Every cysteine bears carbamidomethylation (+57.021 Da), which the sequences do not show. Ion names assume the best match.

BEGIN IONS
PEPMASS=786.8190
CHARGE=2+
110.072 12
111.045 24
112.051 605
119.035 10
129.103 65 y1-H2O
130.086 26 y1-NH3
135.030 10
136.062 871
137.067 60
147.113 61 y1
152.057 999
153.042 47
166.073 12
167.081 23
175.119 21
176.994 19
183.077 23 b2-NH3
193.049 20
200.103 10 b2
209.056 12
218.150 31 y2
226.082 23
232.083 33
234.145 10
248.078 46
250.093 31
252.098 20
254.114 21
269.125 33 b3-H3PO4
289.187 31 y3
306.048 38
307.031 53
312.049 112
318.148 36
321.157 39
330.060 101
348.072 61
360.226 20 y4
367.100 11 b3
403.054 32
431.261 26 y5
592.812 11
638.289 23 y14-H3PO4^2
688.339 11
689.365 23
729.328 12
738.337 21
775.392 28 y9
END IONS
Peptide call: QAS(+79.97)PSSCGTADAAAAK
Match confidence: fairly high, 85%
Modified residues: phosphorylation on S3
Elemental formula: C58H98N19O28PS
Calculated monoisotopic mass: 1571.6287 Da
Matched intensity: 10%
Backbone bonds with an ion: 8 of 15
From protein: Copper transport protein (tcu-1, Q7SEA4)
Residues: 106-121
Neutral mass: 1571.623 Da

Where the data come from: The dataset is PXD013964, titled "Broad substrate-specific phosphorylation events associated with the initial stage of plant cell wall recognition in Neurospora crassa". The biological material was derived from Neurospora crassa. Sample details: strain: FGSC 2489; genotype: wild type; medium: Vogel's salts, pre-grown on 2% sucrose; treatment: cellobiose; dose: 0.5%; time: 2 minute; extract: IMAC phosphopeptide enrichment. The digesting enzyme was trypsin. Which instrument? Q Exactive.